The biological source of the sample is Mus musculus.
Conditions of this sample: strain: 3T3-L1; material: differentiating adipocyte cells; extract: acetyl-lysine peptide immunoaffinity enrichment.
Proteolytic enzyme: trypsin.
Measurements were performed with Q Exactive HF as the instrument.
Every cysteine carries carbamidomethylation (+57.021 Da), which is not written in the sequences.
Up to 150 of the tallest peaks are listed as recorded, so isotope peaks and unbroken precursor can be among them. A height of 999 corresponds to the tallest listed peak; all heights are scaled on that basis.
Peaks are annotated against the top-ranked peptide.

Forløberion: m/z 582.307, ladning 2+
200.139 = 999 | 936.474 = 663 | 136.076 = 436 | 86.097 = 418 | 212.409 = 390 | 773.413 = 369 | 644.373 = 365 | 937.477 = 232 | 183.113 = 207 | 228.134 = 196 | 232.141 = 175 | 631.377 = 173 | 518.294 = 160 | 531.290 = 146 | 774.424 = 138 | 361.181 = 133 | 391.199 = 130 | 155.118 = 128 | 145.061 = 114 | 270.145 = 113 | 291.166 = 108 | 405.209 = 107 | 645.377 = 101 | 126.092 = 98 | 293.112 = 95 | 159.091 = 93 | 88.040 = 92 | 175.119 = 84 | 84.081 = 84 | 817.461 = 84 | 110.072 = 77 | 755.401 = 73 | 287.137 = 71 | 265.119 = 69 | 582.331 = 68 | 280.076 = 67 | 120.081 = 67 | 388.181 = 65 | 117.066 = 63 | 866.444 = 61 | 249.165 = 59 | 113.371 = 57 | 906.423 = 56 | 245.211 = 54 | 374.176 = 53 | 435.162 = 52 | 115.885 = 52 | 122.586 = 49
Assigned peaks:
175.12 y1
232.14 y2
361.18 y3
531.29 y4
644.37 y5
773.41 y6
936.47 y7
228.13 b2
391.20 b3
755.40 y6-H2O
374.18 b3-NH3
200.14 a2
265.12 int(YE-CO)
293.11 int(YE)
86.10 Imm-L/I
126.09 Imm-K(ac)-NH3
136.08 Imm-Y
645.38 y5 isotope
937.48 y7 isotope
Likeliest peptide: NLYELK(ac)EGR (0.99)
Calculated monoisotopic mass: 1162.5982 Da | Share of listed intensity explained: 62% | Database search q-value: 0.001 | From protein: Proteasome subunit beta type-3 (Psmb3, Q9R1P1) | Location: 72-80 | Species: Mus musculus | Peptide ends: one end was not made by the enzyme | Order taken from the database: N1-L2